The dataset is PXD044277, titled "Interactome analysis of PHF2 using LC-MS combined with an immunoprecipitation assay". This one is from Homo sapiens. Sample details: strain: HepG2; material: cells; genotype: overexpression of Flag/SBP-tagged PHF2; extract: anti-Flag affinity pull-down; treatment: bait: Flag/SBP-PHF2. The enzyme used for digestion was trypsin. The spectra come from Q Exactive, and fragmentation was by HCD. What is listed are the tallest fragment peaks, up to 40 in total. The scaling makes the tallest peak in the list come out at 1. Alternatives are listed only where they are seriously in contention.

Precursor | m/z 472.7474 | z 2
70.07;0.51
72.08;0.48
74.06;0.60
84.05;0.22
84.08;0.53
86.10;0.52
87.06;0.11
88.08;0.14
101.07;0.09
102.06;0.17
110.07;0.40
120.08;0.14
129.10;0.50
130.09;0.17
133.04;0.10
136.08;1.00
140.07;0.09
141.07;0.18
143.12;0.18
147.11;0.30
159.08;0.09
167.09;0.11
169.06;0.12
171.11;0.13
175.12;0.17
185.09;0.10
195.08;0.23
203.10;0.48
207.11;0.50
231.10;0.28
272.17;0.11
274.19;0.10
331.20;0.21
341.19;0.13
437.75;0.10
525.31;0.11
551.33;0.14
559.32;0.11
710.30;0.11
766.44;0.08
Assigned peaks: y1 +K = 147.11, y2 +H[Carbamidomethyl] = 341.19, y4 +PL = 551.33, b2 +TE = 231.10, y1-18 = 129.10, y1-17 = 130.09, a1 = 74.06, a2 = 203.10, imm(P) = 70.07, imm(E-18) = 84.05, imm(K-17) = 84.08, imm(L/I) = 86.10, imm(E) = 102.06, imm(H) = 110.07, imm(Y) = 136.08
Sequences that fit:
  TEYPLH[Carbamidomethyl]K (likely)
Precursor neutral mass: 943.480 Da